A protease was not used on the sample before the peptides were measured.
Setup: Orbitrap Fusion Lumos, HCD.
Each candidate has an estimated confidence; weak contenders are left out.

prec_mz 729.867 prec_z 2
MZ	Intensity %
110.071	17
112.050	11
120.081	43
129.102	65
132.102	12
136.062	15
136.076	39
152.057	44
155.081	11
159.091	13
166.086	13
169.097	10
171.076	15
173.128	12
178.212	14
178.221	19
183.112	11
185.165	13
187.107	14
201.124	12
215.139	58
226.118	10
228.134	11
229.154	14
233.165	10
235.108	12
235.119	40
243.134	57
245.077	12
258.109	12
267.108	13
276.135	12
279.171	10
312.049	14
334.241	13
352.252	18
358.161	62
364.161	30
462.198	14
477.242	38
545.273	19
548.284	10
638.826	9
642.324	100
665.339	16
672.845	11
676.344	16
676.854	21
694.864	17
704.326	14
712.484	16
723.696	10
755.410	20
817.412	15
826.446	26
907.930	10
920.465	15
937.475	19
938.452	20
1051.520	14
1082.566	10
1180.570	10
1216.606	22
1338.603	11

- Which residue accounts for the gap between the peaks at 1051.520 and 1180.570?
  Subtraction gives 129.050, which matches the residue mass of glutamate (E) (129.043).

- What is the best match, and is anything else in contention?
  LEDFQALPHELF 0.99

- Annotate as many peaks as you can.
  166.086 (y1) | 279.171 (y2) | 545.273 (y4) | 642.324 (y5) | 755.410 (y6) | 826.446 (y7) | 1216.606 (y10) | 243.134 (b2) | 358.161 (b3) | 704.326 (b6) | 817.412 (b7) | 1051.520 (b9) | 1180.570 (b10) | 937.475 (y8-NH3) | 215.139 (a2) | 235.119 (int PH) | 245.077 (int ED) | 267.108 (int HE) | 276.135 (int FQ) | 364.161 (int PHE) | 462.198 (int DFQA) | 110.071 (immonium H) | 120.081 (immonium F)

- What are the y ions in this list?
  y1, y2, y4, y5, y6, y7 and y10.

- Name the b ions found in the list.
  b2, b3, b6, b7, b9 and b10.

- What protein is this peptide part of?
  Uncharacterized aarF domain-containing protein kinase 5 (ADCK5, Q3MIX3), residues 187 to 198.

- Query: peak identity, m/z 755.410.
  The m/z 755.410 peak is y6, meaning the last 6 residues (LPHELF), charge 1+.